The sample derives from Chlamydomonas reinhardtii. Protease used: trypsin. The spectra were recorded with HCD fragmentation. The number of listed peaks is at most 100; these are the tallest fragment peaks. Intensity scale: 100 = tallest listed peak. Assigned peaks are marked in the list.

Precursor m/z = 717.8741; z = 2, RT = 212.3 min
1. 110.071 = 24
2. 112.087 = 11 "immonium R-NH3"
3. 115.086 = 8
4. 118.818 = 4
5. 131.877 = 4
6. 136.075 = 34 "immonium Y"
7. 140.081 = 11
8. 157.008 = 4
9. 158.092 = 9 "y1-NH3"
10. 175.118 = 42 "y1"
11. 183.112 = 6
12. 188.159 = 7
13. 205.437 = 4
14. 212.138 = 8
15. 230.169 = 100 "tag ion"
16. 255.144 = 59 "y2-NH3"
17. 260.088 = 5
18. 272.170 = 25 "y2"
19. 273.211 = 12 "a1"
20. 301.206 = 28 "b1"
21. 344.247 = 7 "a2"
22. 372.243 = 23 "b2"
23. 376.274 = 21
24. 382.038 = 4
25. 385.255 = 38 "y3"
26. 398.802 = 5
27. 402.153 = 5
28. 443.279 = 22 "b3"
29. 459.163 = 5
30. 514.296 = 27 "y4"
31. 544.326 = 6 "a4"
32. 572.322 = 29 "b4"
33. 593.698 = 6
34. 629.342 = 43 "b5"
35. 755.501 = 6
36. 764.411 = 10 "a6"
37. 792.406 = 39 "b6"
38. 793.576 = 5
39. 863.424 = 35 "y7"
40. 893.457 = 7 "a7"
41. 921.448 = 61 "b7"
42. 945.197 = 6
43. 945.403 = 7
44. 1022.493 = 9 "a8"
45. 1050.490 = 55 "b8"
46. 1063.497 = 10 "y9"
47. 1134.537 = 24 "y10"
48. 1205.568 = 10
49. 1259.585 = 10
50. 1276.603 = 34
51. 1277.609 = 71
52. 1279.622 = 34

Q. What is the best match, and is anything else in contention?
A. (tmt)-AAAEGYEQ(deam)LPR, 99%